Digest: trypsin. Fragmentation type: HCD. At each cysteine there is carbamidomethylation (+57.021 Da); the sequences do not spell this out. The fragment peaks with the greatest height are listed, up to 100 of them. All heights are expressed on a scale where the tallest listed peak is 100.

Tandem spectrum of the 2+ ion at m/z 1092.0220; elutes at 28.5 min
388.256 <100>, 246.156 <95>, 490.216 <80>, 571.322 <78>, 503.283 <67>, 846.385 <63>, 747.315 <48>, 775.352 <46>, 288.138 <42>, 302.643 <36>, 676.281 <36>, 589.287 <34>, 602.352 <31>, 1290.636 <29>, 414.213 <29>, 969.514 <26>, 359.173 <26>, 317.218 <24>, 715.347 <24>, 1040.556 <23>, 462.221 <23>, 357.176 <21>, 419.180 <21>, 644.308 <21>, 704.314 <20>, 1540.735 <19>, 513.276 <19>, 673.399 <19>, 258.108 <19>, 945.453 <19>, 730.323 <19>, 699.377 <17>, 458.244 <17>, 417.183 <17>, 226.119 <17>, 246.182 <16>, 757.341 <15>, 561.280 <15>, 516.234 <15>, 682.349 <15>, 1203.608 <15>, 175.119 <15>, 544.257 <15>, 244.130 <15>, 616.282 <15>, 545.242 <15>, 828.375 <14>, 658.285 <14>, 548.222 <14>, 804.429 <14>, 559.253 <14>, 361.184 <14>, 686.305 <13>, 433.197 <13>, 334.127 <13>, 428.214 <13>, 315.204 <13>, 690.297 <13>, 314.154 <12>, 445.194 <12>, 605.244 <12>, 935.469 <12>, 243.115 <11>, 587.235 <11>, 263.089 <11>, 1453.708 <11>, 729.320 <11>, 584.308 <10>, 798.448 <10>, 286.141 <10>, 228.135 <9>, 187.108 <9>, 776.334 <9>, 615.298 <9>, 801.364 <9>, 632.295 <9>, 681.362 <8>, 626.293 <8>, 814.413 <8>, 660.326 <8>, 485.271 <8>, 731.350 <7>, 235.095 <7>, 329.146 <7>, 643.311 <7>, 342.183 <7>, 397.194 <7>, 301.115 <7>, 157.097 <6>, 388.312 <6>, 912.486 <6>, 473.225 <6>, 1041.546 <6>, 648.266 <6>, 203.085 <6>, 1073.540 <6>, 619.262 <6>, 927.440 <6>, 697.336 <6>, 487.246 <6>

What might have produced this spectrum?
VSGVDGQSYSYAGNVQPIDAR
Assignment confidence: high

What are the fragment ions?
y1+ = 175.119 | b2+ = 187.108 | b3-H2O+ = 226.119 | b3+ = 244.130 | y2+ = 246.156 | internal DGQ = 301.115 | internal GVDG = 329.146 | y3+ = 361.184 | y5+ = 571.322 | b7+ = 643.311 | y6-H2O+ = 681.362 | y6-NH3+ = 682.349 | y6+ = 699.377 | y7+ = 798.448 | y8+ = 912.486 | y9+ = 969.514 | y10+ = 1040.556 | y11+ = 1203.608 | y12+ = 1290.636 | y13+ = 1453.708 | y14+ = 1540.735

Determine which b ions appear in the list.
b2, b3 and b7.

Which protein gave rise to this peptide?
3'(2'),5'-bisphosphate nucleotidase 1 (A0A068Y375), residues 284 to 304.